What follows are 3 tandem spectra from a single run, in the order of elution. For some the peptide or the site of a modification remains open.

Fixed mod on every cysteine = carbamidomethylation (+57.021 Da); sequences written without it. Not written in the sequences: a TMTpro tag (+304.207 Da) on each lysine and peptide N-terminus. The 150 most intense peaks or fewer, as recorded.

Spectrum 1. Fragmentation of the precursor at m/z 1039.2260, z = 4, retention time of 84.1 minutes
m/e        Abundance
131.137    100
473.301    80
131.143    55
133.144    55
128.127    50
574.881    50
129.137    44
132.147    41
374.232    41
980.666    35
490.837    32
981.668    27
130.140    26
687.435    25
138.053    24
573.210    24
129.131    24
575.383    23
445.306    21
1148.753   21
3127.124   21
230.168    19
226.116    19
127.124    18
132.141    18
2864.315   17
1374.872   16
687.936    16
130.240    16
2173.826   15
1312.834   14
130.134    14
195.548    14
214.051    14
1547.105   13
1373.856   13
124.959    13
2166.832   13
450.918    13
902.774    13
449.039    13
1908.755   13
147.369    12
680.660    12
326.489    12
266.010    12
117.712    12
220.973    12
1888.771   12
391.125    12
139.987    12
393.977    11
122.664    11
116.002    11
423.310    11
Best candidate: S[+79.9663]VPCDSNEANEM[+15.9949]M[+15.9949]PETPTGDSDPQPAPKK
Assignment confidence: 60%
Labelled peaks: tag reporter at 127.124, tag reporter at 128.127, tag reporter at 129.131, tag reporter at 129.137, tag reporter at 130.134, tag reporter at 130.140, tag reporter at 131.137, tag reporter at 131.143, tag reporter at 132.141, tag reporter at 132.147, tag reporter at 133.144, int NEM[+15.9949] at 391.125, b_2-H3PO4 at 473.301, y_3++ at 490.837, int PTGDSD at 573.210, y_5++ at 574.881, y_5++ M+1 at 575.383, y_7++ at 687.435, y_7++ M+1 at 687.936, y_3 at 980.666, y_3 M+1 at 981.668, y_5 at 1148.753, y_7 at 1373.856

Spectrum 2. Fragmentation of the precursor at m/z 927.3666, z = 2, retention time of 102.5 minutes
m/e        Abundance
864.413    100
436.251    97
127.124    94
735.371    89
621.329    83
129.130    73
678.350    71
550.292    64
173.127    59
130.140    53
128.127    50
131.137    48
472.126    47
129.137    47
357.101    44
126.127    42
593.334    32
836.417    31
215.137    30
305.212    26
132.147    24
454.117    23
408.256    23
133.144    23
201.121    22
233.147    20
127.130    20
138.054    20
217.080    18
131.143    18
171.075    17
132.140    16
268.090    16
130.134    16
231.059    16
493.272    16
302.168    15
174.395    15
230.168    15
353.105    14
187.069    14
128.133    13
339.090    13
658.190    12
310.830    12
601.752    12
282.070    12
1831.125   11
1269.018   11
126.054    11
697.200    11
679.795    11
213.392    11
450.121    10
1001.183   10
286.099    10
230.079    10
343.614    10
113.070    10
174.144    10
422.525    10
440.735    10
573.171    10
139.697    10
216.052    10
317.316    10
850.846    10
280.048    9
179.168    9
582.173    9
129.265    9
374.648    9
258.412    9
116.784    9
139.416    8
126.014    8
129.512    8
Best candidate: MGGAGGEGSDDDTS[+79.9663]LT
Assignment confidence: 45%
Also possible: MGGAGGEGS[+79.9663]DDDTSLT (prob. 35%); MGGAGGEGSDDDT[+79.9663]SLT (prob. 10%); MGGAGGEGSDDDTSLT[+79.9663] (prob. 5%)
Organism: Homo sapiens
Labelled peaks (best match): tag reporter at 126.127, tag reporter at 127.124, tag reporter at 127.130, tag reporter at 128.127, tag reporter at 128.133, tag reporter at 129.130, tag reporter at 129.137, tag reporter at 130.134, tag reporter at 130.140, tag reporter at 131.137, tag reporter at 131.143, tag reporter at 132.140, tag reporter at 132.147, tag reporter at 133.144, int GE at 187.069, y_2-H2O at 215.137, int DT at 217.080, int DD at 231.059, y_2 at 233.147, y_3-H3PO4 at 302.168, cleaved tag at 305.212, a_1 at 408.256, b_1 at 436.251, b_2 at 493.272, b_3 at 550.292, a_4 at 593.334, b_4 at 621.329, b_5 at 678.350, b_6 at 735.371, a_7 at 836.417, b_7 at 864.413

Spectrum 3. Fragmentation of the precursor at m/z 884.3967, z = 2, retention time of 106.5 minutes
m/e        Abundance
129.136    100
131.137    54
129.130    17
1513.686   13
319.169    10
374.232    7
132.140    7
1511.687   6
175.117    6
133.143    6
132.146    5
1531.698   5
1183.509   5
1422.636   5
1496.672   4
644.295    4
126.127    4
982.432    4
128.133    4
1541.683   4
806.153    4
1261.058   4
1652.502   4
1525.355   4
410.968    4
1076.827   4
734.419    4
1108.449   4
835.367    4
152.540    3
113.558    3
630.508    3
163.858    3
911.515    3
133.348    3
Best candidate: S[+79.9663]LNSFGGCLEGSR
Assignment confidence: 90%
Mods: phosphorylation on S1
Formula: C64[13C]7H116N19[15N]2O27PS
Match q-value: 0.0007
Organism: Homo sapiens
Labelled peaks: tag reporter at 126.127, tag reporter at 128.133, tag reporter at 129.130, tag reporter at 129.136, tag reporter at 131.137, tag reporter at 132.140, tag reporter at 132.146, tag reporter at 133.143, y_1 at 175.117, y_3 at 319.169, y_8 at 835.367, y_9 at 982.432, y_11 at 1183.509

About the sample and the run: Material from Homo sapiens was analysed. The proteins had been digested by trypsin. The mass spectrometer used was Q Exactive, with HCD as the fragmentation method.